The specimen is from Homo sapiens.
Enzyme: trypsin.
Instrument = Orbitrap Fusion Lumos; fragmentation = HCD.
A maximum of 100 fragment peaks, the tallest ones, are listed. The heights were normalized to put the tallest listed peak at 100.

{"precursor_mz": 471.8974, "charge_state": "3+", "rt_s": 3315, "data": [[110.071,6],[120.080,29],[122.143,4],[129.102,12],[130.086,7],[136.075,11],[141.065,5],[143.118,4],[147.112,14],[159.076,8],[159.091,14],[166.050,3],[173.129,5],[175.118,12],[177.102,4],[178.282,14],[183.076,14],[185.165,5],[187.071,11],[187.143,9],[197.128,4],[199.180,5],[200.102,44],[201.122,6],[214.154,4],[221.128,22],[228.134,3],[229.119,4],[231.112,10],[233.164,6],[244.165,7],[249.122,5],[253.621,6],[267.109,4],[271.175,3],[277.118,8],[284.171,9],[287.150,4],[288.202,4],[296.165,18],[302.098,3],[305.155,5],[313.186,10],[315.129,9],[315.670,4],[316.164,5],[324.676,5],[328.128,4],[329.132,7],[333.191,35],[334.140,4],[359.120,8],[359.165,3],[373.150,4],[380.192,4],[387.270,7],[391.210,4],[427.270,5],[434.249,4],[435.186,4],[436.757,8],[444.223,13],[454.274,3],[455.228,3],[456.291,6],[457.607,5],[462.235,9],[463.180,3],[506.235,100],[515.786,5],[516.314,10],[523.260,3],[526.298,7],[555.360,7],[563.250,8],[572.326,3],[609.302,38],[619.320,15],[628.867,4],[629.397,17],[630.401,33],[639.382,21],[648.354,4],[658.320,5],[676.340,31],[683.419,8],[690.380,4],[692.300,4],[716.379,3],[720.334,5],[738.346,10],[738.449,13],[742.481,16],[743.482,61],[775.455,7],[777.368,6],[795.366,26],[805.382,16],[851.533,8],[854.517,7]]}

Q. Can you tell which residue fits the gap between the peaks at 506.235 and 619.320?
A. Observed difference: 113.085. Matching residue: leucine or isoleucine (L/I). Residue mass: 113.084.

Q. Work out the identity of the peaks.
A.
F immonium 120.080
y1-18 129.102
y1-17 130.086
y1 147.112
W immonium 159.091
b4(2+) 253.621
b2-17 287.150
y4(2+) 305.155
y2-17 316.164
y2 333.191
GEF internal 334.140
RSD internal 359.165
b3 391.210
y3-18 444.223
y3 462.235
GEFE internal 463.180
b4 506.235
y4 609.302
b5 619.320
b6 676.340
y5-18 720.334
y5 738.346
y6 795.366
b7 805.382

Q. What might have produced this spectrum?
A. FRSDIGEFEWK
ID confidence: near certain, 99%

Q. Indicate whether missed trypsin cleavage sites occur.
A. 1, after R2.

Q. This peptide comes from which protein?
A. Serine protease FAM111B (FAM111B, Q6SJ93), residues 231 to 241.

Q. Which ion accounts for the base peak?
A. m/z 506.235 = b4; the first 4 residues (FRSD), charge 1+.